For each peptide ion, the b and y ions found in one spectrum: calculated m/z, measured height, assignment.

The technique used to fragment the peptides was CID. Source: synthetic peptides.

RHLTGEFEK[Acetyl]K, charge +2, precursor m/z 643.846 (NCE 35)
283.164; 1 <b5++> | 294.167; 6 <b2> | 317.218; 58 <y2>
390.200; 1 <y6++> | 407.251; 16 <b3> | 421.219; 1 <b7++>
440.724; 2 <y7++> | 446.261; 6 <y3> | 485.741; 5 <b8++>
497.266; 5 <y8++> | 508.299; 10 <b4> | 565.320; 6 <b5>
565.796; 3 <y9++> | 570.793; 40 <b9++> | 593.329; 25 <y4>
694.363; 37 <b6> | 722.372; 2 <y5> | 779.393; 9 <y6>
841.432; 22 <b7> | 880.441; 24 <y7> | 970.474; 100 <b8>
993.525; 8 <y8> | 1130.584; 15 <y9> | 1140.580; 48 <b9>

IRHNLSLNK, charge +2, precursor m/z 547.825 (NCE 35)
231.140; 17 <y4++> | 261.156; 35 <y2> | 270.192; 22 <b2>
317.693; 17 <b5++> | 361.209; 22 <b6++> | 374.240; 17 <y3>
407.251; 13 <b3> | 417.751; 13 <b7++> | 461.272; 52 <y4>
474.772; 100 <b8++> | 491.283; 13 <y8++> | 521.294; 57 <b4>
574.356; 9 <y5> | 634.378; 48 <b5> | 688.399; 22 <y6>
721.410; 30 <b6> | 825.458; 22 <y7> | 834.494; 70 <b7>
948.537; 48 <b8>

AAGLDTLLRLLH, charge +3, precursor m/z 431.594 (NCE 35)
143.081; 6 <b2> | 156.077; 1 <y1> | 200.103; 1 <b3>
313.187; 1 <b4> | 490.798; 17 <y8++> | 547.340; 3 <y9++>
575.851; 100 <y10++> | 611.369; 9 <y11++>

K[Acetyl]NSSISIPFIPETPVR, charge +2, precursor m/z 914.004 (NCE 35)
371.240; 1 <y3> | 372.188; 2 <b3> | 472.288; 4 <y4>
572.304; 3 <b5> | 659.336; 1 <b6> | 698.383; 67 <y6>
772.420; 16 <b7> | 777.414; 1 <b14++> | 811.467; 4 <y7>
869.473; 2 <b8> | 958.536; 1 <y8> | 1016.541; 2 <b9>
1055.588; 100 <y9> | 1129.625; 26 <b10> | 1168.672; 5 <y10>
1255.704; 13 <y11> | 1355.721; 2 <b12> | 1368.789; 3 <y12>
1456.768; 2 <b13> | 1542.853; 2 <y14> | 1652.889; 1 <b15>

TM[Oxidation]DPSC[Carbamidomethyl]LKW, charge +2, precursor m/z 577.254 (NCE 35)
205.097; 15 <y1> | 249.090; 31 <b2> | 333.192; 37 <y2>
347.173; 2 <y5++> | 364.117; 45 <b3> | 395.699; 4 <y6++>
446.276; 21 <y3> | 453.213; 5 <y7++> | 461.170; 6 <b4>
475.210; 7 <b8++> | 526.731; 17 <y8++> | 548.202; 35 <b5>
606.307; 8 <y4> | 693.339; 10 <y5> | 708.233; 14 <b6>
790.392; 95 <y6> | 821.317; 71 <b7> | 905.419; 100 <y7>
949.412; 36 <b8> | 1052.454; 2 <y8>

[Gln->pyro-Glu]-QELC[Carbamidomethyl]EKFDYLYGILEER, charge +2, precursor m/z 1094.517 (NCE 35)
304.162; 2 <y2> | 354.166; 3 <b3> | 433.204; 9 <y3>
496.774; 2 <y8++> | 514.197; 6 <b4> | 546.288; 22 <y4>
598.750; 3 <b9++> | 635.819; 2 <y10++> | 643.239; 4 <b5>
655.292; 1 <b10++> | 659.372; 8 <y5> | 709.354; 1 <y11++>
716.394; 55 <y6> | 736.824; 3 <b11++> | 765.334; 3 <b12++>
771.334; 3 <b6> | 773.401; 20 <y12++> | 821.877; 2 <b13++>
837.922; 6 <y13++> | 878.419; 2 <b14++> | 879.457; 67 <y7>
918.403; 39 <b7> | 942.940; 3 <b15++> | 974.480; 25 <y15++>
992.541; 50 <y8> | 1007.461; 3 <b16++> | 1033.430; 51 <b8>
1039.001; 4 <y16++> | 1155.604; 80 <y9> | 1196.493; 10 <b9>
1270.631; 95 <y10> | 1309.577; 9 <b10> | 1417.700; 100 <y11>
1472.640; 9 <b11> | 1529.662; 3 <b12> | 1545.795; 18 <y12>
1642.746; 9 <b13> | 1674.837; 6 <y13> | 1755.830; 3 <b14>
1834.868; 1 <y14> | 1884.872; 5 <b15>

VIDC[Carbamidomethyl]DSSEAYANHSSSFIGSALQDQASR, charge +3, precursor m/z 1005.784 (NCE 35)
328.187; 2 <b3> | 333.188; 3 <y3> | 444.730; 3 <y8++>
461.247; 14 <y4> | 488.217; 3 <b4> | 516.757; 1 <y10++>
573.299; 4 <y11++> | 576.274; 23 <y5> | 603.244; 6 <b5>
646.833; 4 <y12++> | 690.276; 4 <b6> | 704.332; 37 <y6>
731.799; 3 <b13++> | 775.315; 2 <b14++> | 777.308; 4 <b7>
817.416; 50 <y7> | 818.831; 25 <b15++> | 845.911; 4 <y16++>
862.347; 3 <b16++> | 888.453; 26 <y8> | 902.932; 10 <y17++>
906.351; 6 <b8> | 935.881; 28 <b17++> | 938.451; 39 <y18++>
975.485; 25 <y9> | 977.388; 11 <b9> | 992.423; 31 <b18++>
1019.982; 19 <y19++> | 1020.934; 8 <b19++> | 1032.507; 92 <y10>
1055.501; 27 <y20++> | 1064.450; 9 <b20++> | 1099.968; 21 <b21++>
1120.022; 10 <y21++> | 1140.451; 12 <b10> | 1145.591; 21 <y11>
1156.510; 18 <b22++> | 1163.538; 15 <y22++> | 1207.054; 26 <y23++>
1211.489; 9 <b11> | 1220.540; 17 <b23++> | 1264.568; 19 <y24++>
1278.053; 4 <b24++> | 1292.659; 6 <y12> | 1325.531; 2 <b12>
1342.083; 5 <b25++> | 1344.583; 16 <y25++> | 1377.601; 8 <b26++>
1379.691; 5 <y13> | 1402.097; 100 <y26++> | 1421.117; 3 <b27++>
1458.639; 2 <y27++> | 1462.590; 2 <b13> | 1466.723; 2 <y14>
1549.622; 1 <b14> | 1553.755; 2 <y15> | 1636.654; 2 <b15>
1723.686; 3 <b16> | 1870.755; 2 <b17> | 1983.839; 1 <b18>

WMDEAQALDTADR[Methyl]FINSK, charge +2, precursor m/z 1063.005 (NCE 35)
318.127; 2 <b2> | 348.188; 11 <y3> | 433.154; 7 <b3>
461.272; 10 <y4> | 533.288; 4 <y9++> | 562.197; 6 <b4>
590.801; 2 <y10++> | 608.340; 12 <y5> | 633.234; 11 <b5>
647.344; 2 <y11++> | 746.891; 8 <y13++> | 759.338; 4 <b13++>
761.292; 23 <b6> | 778.457; 100 <y6> | 782.410; 24 <y14++>
832.329; 27 <b7> | 846.931; 42 <y15++> | 889.414; 5 <b15++>
893.484; 24 <y7> | 904.445; 53 <y16++> | 945.413; 25 <b8>
946.436; 20 <b16++> | 964.521; 23 <y8> | 969.965; 11 <y17++>
989.952; 6 <b17++> | 1065.569; 9 <y9> | 1161.488; 8 <b10>
1180.596; 71 <y10> | 1232.525; 8 <b11> | 1293.680; 52 <y11>
1347.552; 49 <b12> | 1364.717; 63 <y12> | 1492.775; 21 <y13>
1517.669; 16 <b13> | 1563.812; 19 <y14> | 1664.737; 15 <b14>
1692.855; 2 <y15> | 1777.821; 25 <b15> | 1807.882; 4 <y16>
1891.864; 10 <b16> | 1978.896; 2 <b17>

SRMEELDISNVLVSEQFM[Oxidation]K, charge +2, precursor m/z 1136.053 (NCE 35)
504.223; 12 <b4> | 569.275; 12 <y4> | 633.266; 18 <b5>
746.350; 12 <b6> | 785.350; 41 <y6> | 787.398; 12 <b14++>
861.377; 100 <b7> | 884.418; 18 <y7> | 974.461; 35 <b8>
989.483; 6 <b17++> | 997.502; 29 <y8> | 1061.493; 12 <b9>
1063.001; 12 <b18++> | 1092.537; 12 <y18++> | 1096.571; 18 <y9>
1175.536; 12 <b10> | 1210.614; 6 <y10> | 1274.604; 35 <b11>
1297.646; 18 <y11> | 1387.689; 35 <b12> | 1410.730; 35 <y12>
1486.757; 76 <b13> | 1525.757; 6 <y13> | 1573.789; 6 <b14>
1702.832; 24 <b15> | 1830.890; 12 <b16>

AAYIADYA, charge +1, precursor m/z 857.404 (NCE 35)
306.145; 2 <b3> | 419.229; 4 <b4> | 490.266; 5 <b5>
552.266; 6 <y5> | 605.293; 16 <b6> | 715.330; 5 <y6>
768.356; 100 <b7>

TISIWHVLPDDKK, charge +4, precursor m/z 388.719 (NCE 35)
195.621; 12 <y3++> | 215.139; 11 <b2> | 275.208; 2 <y2>
302.171; 4 <b3> | 369.700; 2 <b6++> | 379.873; 3 <y9+++>
446.579; 100 <y11+++> | 476.267; 2 <y8++> | 484.273; 18 <y12+++>
569.306; 22 <y9++> | 602.314; 7 <y5> | 950.546; 2 <b8>

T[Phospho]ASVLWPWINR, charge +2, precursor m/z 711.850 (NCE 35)
253.058; 3 <b2> | 289.162; 4 <y2> | 340.090; 4 <b3>
402.246; 3 <y3> | 436.232; 3 <y6++> | 439.159; 7 <b4>
552.243; 21 <b5> | 585.825; 3 <y9++> | 588.325; 2 <y4>
685.378; 100 <y5> | 738.322; 8 <b6> | 871.457; 65 <y6>
984.541; 18 <y7> | 1083.610; 7 <y8> | 1134.538; 2 <b9>
1170.642; 2 <y9>

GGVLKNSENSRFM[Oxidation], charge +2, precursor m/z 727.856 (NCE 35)
214.119; 5 <b3> | 313.122; 5 <y2> | 327.203; 17 <b4>
443.690; 1 <y7++> | 455.298; 10 <b5> | 469.223; 6 <y3>
500.711; 6 <y8++> | 556.255; 9 <y4> | 564.759; 39 <y9++>
569.341; 14 <b6> | 571.799; 14 <b11++> | 621.301; 29 <y10++>
645.333; 29 <b12++> | 656.373; 21 <b7> | 670.298; 45 <y5>
699.346; 3 <y12++> | 785.415; 6 <b8> | 799.340; 5 <y6>
886.372; 45 <y7> | 1000.415; 100 <y8> | 1128.510; 19 <y9>
1142.591; 10 <b11>